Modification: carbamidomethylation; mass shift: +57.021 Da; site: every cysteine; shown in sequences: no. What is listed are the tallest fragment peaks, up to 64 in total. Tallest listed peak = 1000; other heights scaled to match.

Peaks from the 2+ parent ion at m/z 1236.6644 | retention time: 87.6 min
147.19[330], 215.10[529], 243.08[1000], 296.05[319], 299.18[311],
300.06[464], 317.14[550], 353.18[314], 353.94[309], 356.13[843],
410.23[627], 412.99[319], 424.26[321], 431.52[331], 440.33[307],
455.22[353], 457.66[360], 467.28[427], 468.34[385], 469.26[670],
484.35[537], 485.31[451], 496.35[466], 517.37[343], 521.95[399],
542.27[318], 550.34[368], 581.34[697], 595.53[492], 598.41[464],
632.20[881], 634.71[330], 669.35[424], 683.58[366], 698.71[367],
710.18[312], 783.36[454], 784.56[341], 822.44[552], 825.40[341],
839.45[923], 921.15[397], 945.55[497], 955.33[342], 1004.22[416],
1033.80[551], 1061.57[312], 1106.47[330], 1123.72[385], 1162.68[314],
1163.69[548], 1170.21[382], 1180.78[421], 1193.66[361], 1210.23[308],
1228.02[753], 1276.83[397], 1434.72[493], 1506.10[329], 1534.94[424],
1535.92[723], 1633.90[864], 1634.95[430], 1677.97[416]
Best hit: IEIANGQIVTSAITNESVDSLGLK - 0.90
PTMs: none
Formula: C106H182N28O39
Bonds covered: 11 of 23
Protein match: Molybdenum-pterin binding protein (BK022_02845, A0A1S1PBG1)
Residues: 27-50
Residues whose order the peaks leave open: I1-E2, A4-G6, Q7-I8, T10-I13, N15-V18, S20-L21, G22-L23
Peak identities:
y1	147.19
a2	215.10
b2	243.08
y3-18	299.18
y3	317.14
b3	356.13
y5	517.37
b6	598.41
y6	632.20
b8	839.45
y10	1061.57
y11	1162.68
y15	1534.94
y16	1633.90
y16 13C	1634.95

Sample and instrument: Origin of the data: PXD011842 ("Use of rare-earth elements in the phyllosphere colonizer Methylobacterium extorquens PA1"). The biological material was derived from Methylorubrum extorquens PA1. The sample: strain: PA1; material: bacterial cells. The peptides come from proteins digested with trypsin. Precursors were fragmented using HCD; instrument: Orbitrap Fusion. Fragments were measured at unit resolution, so match them within 0.5 m/z.